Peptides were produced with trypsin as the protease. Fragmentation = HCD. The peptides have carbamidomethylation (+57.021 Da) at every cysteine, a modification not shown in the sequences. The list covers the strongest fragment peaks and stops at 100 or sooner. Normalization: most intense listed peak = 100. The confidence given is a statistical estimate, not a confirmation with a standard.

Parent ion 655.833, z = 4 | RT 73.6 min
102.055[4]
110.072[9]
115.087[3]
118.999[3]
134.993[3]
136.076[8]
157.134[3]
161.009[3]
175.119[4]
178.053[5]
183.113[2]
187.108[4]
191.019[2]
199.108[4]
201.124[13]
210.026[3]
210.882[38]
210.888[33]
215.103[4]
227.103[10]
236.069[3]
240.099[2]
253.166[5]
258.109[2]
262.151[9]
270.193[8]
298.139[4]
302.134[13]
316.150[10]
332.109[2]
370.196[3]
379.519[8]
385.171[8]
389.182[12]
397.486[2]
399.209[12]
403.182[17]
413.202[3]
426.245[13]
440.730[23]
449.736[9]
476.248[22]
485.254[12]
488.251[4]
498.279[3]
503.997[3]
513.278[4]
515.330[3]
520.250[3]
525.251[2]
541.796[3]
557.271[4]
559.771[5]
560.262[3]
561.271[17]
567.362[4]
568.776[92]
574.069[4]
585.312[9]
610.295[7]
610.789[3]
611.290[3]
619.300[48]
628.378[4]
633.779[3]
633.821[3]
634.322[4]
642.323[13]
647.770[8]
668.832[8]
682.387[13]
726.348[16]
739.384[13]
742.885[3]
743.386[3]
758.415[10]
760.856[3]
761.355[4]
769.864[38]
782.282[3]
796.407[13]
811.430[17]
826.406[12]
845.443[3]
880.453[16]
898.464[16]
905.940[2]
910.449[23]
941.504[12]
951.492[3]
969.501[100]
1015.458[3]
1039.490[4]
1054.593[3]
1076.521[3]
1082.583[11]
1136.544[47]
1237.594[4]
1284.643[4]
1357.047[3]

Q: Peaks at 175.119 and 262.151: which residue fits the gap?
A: Observed difference: 87.032. Matching residue: serine (S). Residue mass: 87.032.

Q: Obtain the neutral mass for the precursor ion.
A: 2619.303 Da, from (m/z − 1.00728) × 4.

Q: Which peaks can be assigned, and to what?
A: y1 at 175.119, y2 at 262.151, y3 at 399.209, y4 at 498.279, y7 at 739.384, y7++ at 370.196, y8 at 796.407, y9 at 910.449, y10 at 1039.490, y10++ at 520.250, y11 at 1136.544, y11++ at 568.776, y11+++ at 379.519, y12 at 1237.594, y12++ at 619.300, y12+++ at 413.202, y13++ at 668.832, y14++ at 726.348, y15++ at 769.864, y16++ at 826.406, b2 at 270.193, b5 at 567.362, b6 at 682.387, b7 at 811.430, b8 at 898.464, b8++ at 449.736, b9 at 969.501, b9++ at 485.254, b10 at 1082.583, b10++ at 541.796, b11++ at 585.312, b12 at 1284.643, b14++ at 742.885, y11-H2O++ at 559.771, y11-NH3++ at 560.262, y12-H2O++ at 610.295, y12-NH3++ at 610.789, y15-H2O++ at 760.856, y15-NH3++ at 761.355, b2-NH3 at 253.166, b8-H2O at 880.453, b8-H2O++ at 440.730, b9-H2O at 951.492, b9-H2O++ at 476.248, b12-H2O++ at 633.821, a9 at 941.504, a10 at 1054.593, internal SI-H2O at 183.113, internal DV-CO at 187.108, internal TP at 199.108, internal SI at 201.124, internal DV at 215.103, internal PE at 227.103, internal SID-H2O at 298.139, internal SDV at 302.134, internal SID at 316.150, internal DES at 332.109, internal SDVT at 403.182, imm. E at 102.055, imm. H at 110.072, y12-NH3++ M+1 at 611.290, b12-H2O++ M+1 at 634.322, b14++ M+1 at 743.386

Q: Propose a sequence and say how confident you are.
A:
#1 LRPSIDESAISDVTPENGPSGVHSR | confident, 99%